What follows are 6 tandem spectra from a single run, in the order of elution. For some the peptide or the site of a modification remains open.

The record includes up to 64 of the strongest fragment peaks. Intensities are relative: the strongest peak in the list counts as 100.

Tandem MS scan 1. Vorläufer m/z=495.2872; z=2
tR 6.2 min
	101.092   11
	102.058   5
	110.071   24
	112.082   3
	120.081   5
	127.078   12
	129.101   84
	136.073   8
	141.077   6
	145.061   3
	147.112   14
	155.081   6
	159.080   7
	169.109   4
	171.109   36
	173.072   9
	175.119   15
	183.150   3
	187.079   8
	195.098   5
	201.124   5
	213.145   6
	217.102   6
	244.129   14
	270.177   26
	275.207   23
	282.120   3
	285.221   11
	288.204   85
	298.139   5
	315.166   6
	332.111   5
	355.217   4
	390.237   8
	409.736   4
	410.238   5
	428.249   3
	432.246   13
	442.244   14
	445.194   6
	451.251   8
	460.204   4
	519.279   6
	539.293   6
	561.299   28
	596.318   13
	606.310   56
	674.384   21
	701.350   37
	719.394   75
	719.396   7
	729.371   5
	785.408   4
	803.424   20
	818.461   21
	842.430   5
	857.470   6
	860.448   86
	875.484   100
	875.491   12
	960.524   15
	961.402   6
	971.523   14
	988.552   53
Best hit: IGVLSEDKK isolated at M+1
Estimated confidence: firm
Cleavages seen: 8 of 8
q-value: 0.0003
Order not fixed by the main ion series: none
Assignments:
| m/z | ion |
|---|---|
| 147.112 | y1 |
| 275.207 | y2 |
| 390.237 | y3 |
| 519.279 | y4 |
| 606.310 | y5 |
| 719.394 | y6 |
| 818.461 | y7 |
| 409.736 | y7^2 |
| 875.484 | y8 |
| 270.177 | b3 |
| 129.101 | y1-H2O |
| 857.470 | y8-H2O |
| 332.111 | int SED |
| 445.194 | int LSED |
| 460.204 | int SEDK |
| 410.238 | y7^2 13C |

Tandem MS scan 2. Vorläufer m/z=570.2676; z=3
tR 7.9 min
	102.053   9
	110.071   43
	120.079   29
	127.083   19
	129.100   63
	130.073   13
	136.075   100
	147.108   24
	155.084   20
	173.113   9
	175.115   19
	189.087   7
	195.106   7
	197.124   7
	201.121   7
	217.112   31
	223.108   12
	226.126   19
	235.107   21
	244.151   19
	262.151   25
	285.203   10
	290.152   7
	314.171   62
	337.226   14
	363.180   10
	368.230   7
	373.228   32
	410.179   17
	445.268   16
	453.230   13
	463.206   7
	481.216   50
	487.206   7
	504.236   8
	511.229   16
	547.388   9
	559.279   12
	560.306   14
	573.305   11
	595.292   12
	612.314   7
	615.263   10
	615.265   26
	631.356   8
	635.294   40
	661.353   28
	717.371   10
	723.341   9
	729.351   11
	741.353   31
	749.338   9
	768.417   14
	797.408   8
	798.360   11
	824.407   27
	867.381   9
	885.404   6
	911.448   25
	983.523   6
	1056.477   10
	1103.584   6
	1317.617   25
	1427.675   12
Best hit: DFQGLNSGGDSRPDSR isolated at M+1
Estimated confidence: tentative
Assignments:
| m/z | ion |
|---|---|
| 262.151 | y2 |
| 717.371 | y6 |
| 1317.617 | y13 |
| 723.341 | y14^2 |
| 612.314 | y5-H2O |
| 1427.675 | y14-H2O |
| 235.107 | a2 |
| 120.079 | imm F |

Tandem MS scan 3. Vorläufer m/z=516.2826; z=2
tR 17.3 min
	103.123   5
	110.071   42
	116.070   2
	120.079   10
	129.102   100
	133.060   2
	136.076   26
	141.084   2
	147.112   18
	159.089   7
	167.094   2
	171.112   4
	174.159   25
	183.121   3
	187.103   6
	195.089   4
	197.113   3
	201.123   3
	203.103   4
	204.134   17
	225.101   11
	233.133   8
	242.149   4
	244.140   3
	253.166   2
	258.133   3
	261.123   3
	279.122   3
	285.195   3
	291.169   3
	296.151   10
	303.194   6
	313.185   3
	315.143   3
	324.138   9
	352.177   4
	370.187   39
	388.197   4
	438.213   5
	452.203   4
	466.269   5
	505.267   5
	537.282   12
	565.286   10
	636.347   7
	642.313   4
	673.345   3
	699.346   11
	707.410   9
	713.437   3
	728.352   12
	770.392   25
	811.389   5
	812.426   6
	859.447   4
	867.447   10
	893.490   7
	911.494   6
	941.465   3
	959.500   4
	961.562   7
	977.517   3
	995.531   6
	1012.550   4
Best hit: HWGAIYVGK isolated at M+1
Estimated confidence: good
Cleavages seen: 7 of 8
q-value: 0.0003
Order not fixed by the main ion series: G3-A4
Assignments:
| m/z | ion |
|---|---|
| 147.112 | y1 |
| 204.134 | y2 |
| 466.269 | y4 |
| 707.410 | y7 |
| 893.490 | y8 |
| 452.203 | b4 |
| 565.286 | b5 |
| 728.352 | b6 |
| 129.102 | y1-H2O |
| 285.195 | y3-H2O |
| 296.151 | a2 |
| 242.149 | int GAI |
| 315.143 | int WGA |
| 110.071 | imm H |
| 136.076 | imm Y |
| 159.089 | imm W |

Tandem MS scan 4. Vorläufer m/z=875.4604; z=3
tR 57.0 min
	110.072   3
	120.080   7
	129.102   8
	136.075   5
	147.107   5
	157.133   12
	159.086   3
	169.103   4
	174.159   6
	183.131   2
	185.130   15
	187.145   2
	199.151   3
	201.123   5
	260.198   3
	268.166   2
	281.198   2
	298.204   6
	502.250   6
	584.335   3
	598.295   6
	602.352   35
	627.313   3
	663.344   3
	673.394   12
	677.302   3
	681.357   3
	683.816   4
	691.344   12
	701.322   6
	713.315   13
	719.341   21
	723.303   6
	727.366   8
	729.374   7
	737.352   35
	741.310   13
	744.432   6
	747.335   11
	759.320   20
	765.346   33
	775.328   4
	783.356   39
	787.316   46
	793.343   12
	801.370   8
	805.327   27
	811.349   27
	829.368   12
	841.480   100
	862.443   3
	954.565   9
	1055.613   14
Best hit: AIISGSADFYSNTGALTLPAAPGSLTK isolated at M+1
Estimated confidence: good
Cleavages seen: 8 of 26
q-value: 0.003
Order not fixed by the main ion series: A1-I2, I3-F9, Y10-L16, P22-K27
Assignments:
| m/z | ion |
|---|---|
| 602.352 | y6 |
| 673.394 | y7 |
| 744.432 | y8 |
| 841.480 | y9 |
| 954.565 | y10 |
| 1055.613 | y11 |
| 185.130 | b2 |
| 862.443 | b9 |
| 129.102 | y1-H2O |
| 584.335 | y6-H2O |
| 157.133 | a2 |
| 120.080 | imm F |
| 136.075 | imm Y |

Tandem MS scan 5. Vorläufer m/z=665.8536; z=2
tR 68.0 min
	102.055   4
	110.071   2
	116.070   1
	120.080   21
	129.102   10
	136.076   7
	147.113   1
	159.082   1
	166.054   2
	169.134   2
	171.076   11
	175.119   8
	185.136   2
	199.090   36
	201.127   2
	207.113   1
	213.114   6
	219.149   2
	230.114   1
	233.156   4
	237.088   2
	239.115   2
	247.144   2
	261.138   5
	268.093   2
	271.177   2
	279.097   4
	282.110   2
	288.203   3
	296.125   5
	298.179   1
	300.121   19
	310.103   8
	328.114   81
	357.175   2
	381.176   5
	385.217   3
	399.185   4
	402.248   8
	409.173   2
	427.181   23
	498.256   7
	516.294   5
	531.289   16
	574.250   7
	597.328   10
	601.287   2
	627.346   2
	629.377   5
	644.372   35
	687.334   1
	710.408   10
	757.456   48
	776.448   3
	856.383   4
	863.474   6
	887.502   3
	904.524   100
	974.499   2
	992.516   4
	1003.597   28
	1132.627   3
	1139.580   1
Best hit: [Delta:H(2)C(2)]-DGEVFLLENLR
Estimated confidence: good
Cleavages seen: 9 of 10
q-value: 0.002
Order not fixed by the main ion series: D1-G2
Assignments:
| m/z | ion |
|---|---|
| 175.119 | y1 |
| 288.203 | y2 |
| 402.248 | y3 |
| 531.289 | y4 |
| 644.372 | y5 |
| 757.456 | y6 |
| 904.524 | y7 |
| 1003.597 | y8 |
| 1132.627 | y9 |
| 328.114 | b3 |
| 427.181 | b4 |
| 574.250 | b5 |
| 687.334 | b6 |
| 271.177 | y2-NH3 |
| 385.217 | y3-NH3 |
| 627.346 | y5-NH3 |
| 887.502 | y7-NH3 |
| 310.103 | b3-H2O |
| 409.173 | b4-H2O |
| 171.076 | a2 |
| 300.121 | a3 |
| 399.185 | a4 |
| 219.149 | int VF-CO |
| 247.144 | int VF |
| 357.175 | int LEN |
| 102.055 | imm E |
| 120.080 | imm F |

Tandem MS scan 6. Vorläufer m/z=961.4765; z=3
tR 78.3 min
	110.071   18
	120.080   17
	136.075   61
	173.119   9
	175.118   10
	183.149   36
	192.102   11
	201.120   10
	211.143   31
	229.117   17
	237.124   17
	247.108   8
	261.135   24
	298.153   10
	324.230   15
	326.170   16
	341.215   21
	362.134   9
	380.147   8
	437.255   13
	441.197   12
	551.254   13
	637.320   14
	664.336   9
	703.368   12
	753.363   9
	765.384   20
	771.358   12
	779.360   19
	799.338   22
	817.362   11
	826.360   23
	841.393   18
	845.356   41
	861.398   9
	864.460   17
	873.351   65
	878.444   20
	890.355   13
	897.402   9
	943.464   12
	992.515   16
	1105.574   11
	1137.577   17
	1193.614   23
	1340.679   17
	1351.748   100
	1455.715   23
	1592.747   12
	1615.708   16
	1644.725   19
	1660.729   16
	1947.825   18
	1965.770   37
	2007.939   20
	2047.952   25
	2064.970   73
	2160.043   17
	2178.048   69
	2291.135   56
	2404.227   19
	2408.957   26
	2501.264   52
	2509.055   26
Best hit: YTDPILLGTANEHDFSEIVNALYER isolated at M+2
Estimated confidence: firm
Cleavages seen: 14 of 24
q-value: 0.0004
Order not fixed by the main ion series: Y1-D3, T9-N11, S16-I18, N20-E24
Assignments:
| m/z | ion |
|---|---|
| 175.118 | y1 |
| 765.384 | y6 |
| 864.460 | y7 |
| 1193.614 | y10 |
| 1340.679 | y11 |
| 1455.715 | y12 |
| 1592.747 | y13 |
| 861.398 | y14^2 |
| 2007.939 | y17 |
| 2064.970 | y18 |
| 2178.048 | y19 |
| 2291.135 | y20 |
| 2404.227 | y21 |
| 2501.264 | y22 |
| 380.147 | b3 |
| 703.368 | b6 |
| 2047.952 | y18-NH3 |
| 2160.043 | y19-H2O |
| 247.108 | b2-H2O |
| 362.134 | b3-H2O |
| 237.124 | a2 |
| 183.149 | int PI-CO |
| 211.143 | int PI |
| 324.230 | int PIL |
| 326.170 | int DPI |
| 110.071 | imm H |
| 120.080 | imm F |
| 136.075 | imm Y |

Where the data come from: Digestion: trypsin.